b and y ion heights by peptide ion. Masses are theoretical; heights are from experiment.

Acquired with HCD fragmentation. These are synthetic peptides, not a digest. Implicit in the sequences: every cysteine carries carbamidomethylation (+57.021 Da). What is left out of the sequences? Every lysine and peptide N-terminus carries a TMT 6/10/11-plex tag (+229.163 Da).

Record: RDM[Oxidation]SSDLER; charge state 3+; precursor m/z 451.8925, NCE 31
175.1190[9999] y(1)
193.6393[595] b(1)++
251.1528[4047] b(2)++
304.1616[952] y(2)
310.1559[357] y(5)++
324.6705[714] b(3)++
368.1865[476] b(4)++
417.2456[7616] y(3)
469.2160[9643] b(6)++
501.2982[357] b(2)
525.7580[2500] b(7)++
532.2725[3452] y(4)
590.2793[4643] b(8)++
619.3046[4760] y(5)
706.3366[2739] y(6)
853.3720[357] y(7)

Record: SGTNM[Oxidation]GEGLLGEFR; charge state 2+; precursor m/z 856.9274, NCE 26
175.1190[3000] y(1)
317.2022[2600] b(1)
322.1874[9999] y(2)
374.2237[900] b(2)
451.2299[300] y(3)
475.2714[1200] b(3)
508.2514[1600] y(4)
589.3143[1500] b(4)
621.3355[900] y(5)
734.4196[200] y(6)
736.3497[1200] b(5)
791.4410[4799] y(7)
793.3712[500] b(6)
920.4836[400] y(8)
922.4138[3000] b(7)
977.5051[1500] y(9)
979.4352[900] b(8)
1092.5193[1400] b(9)
1205.6034[1899] b(10)
1238.5834[400] y(11)
1262.6249[400] b(11)
1391.6674[3300] b(12)
1396.6526[1100] y(13)
1538.7358[900] b(13)

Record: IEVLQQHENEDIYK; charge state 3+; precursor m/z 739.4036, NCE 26
343.2543[1200] b(1)
376.2757[5400] y(1)
472.2969[1000] b(2)
539.3391[9301] y(2)
571.3653[1600] b(3)
603.8376[9999] b(8)++
638.8222[5097] y(8)++
652.4232[4399] y(3)
660.8591[3798] b(9)++
684.4493[2900] b(4)
725.3804[7402] b(10)++
767.4501[4799] y(4)
782.8939[8598] b(11)++
812.5079[3798] b(5)
823.4228[700] y(11)++
839.4359[3200] b(12)++
872.9570[400] y(12)++
896.4927[2400] y(5)
920.9676[1300] b(13)++
937.4783[1100] y(13)++
940.5665[5800] b(6)
1010.5356[6801] y(6)
1077.6254[700] b(7)
1139.5781[4199] y(7)
1276.6371[800] y(8)
1320.7109[1300] b(9)

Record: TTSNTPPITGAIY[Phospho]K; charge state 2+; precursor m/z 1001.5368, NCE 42
331.2179[5297] b(1)
376.2757[6601] y(1)
432.2656[3300] b(2)
519.2976[4299] b(3)
586.3199[200] y(8)++
619.3054[4899] y(2)
633.3405[9999] b(4)
634.8463[500] y(9)++
732.3895[2300] y(3)
734.3882[5898] b(5)
742.3916[200] y(11)++
803.4266[1400] y(4)
831.4410[400] b(6)
860.4481[2700] y(5)
961.4957[2500] y(6)
1041.5778[300] b(8)
1074.5798[400] y(7)
1142.6255[200] b(9)
1171.6326[1100] y(8)
1199.6470[300] b(10)
1268.6853[1200] y(9)
1270.6841[200] b(11)

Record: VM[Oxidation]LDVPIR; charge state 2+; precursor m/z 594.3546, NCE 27
175.1190[1200] y(1)
329.2386[500] b(1)
385.2558[500] y(3)
476.2740[100] b(2)
484.3242[9999] y(4)
704.3850[6601] b(4)
803.4534[900] b(5)
859.4706[300] y(7)
1013.5903[500] b(7)

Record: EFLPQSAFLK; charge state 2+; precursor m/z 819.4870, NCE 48
359.2128[9999] b(1)
376.2757[2099] y(1)
489.3598[1100] y(2)
506.2812[6000] b(2)
619.3653[1899] b(3)
636.4282[600] y(3)
707.4653[300] y(4)
794.4974[400] y(5)
844.4766[200] b(5)
1019.6087[300] y(7)

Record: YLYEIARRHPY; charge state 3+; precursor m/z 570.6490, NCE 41
182.0812[1616] y(1)
279.1339[9999] y(2)
393.2336[3635] b(1)
416.1928[202] y(3)
456.7617[1515] y(7)++
506.3176[4748] b(2)
521.2831[404] y(8)++
569.8265[909] b(7)++
572.2939[808] y(4)
647.8771[1111] b(8)++
659.3568[1010] y(10)++
669.3809[2627] b(3)
798.4235[2929] b(4)
799.4322[1313] y(6)
911.5076[606] b(5)
912.5162[505] y(7)
982.5447[1111] b(6)

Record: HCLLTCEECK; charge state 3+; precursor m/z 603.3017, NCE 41
184.1182[400] b(1)++
264.1335[5800] b(2)++
268.6568[500] y(2)++
320.6756[3501] b(3)++
367.2291[6000] b(1)
376.2757[5400] y(1)
377.2176[600] b(4)++
427.7414[300] b(5)++
507.7567[100] b(6)++
527.2598[9999] b(2)
536.3064[6000] y(2)
640.3438[6801] b(3)
665.3490[3798] y(3)
753.4279[2300] b(4)
794.3916[2500] y(4)
854.4756[600] b(5)
954.4222[1400] y(5)
1014.5062[100] b(6)
1055.4698[800] y(6)

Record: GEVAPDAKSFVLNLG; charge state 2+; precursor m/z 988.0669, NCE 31
189.1234[100] y(2)
287.1917[500] b(1)
303.1663[100] y(3)
416.2343[2300] b(2)
515.3027[2600] b(3)
586.3398[4199] b(4)
613.8609[1500] b(8)++
657.3769[1300] b(9)++
730.9192[4799] y(12)++
780.4534[9101] y(13)++
798.4195[3501] b(6)
836.9874[6801] b(12)++
869.4566[300] b(7)
894.0088[9999] b(13)++
950.5508[5600] b(14)++
1106.6771[300] y(8)
1177.7142[1800] y(9)
1226.7145[200] b(8)
1313.7466[100] b(9)
1389.7939[1500] y(11)
1460.8311[700] y(12)
1559.8994[400] y(13)

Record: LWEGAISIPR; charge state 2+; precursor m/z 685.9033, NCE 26
175.1190[1053] y(1)
272.1717[2632] y(2)
343.2543[8422] b(1)
385.2558[526] y(3)
472.2878[526] y(4)
529.3336[2106] b(2)
585.3719[526] y(5)
656.4090[526] y(6)
658.3762[5263] b(3)
713.4304[5263] y(7)
715.3976[526] b(4)
786.4348[1578] b(5)
842.4730[3156] y(8)
899.5188[1578] b(6)
986.5508[2106] b(7)
1028.5524[9999] y(9)
1099.6349[3156] b(8)

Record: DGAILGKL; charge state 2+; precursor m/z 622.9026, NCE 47
345.1971[3798] b(1)
402.2186[3601] b(2)
473.2557[9999] b(3)
489.3598[900] y(2)
546.3813[2800] y(3)
557.3552[200] b(7)++
586.3398[4199] b(4)
659.4653[1600] y(4)
699.4238[1200] b(5)
756.4453[500] b(6)
772.5494[200] y(5)
900.6080[300] y(7)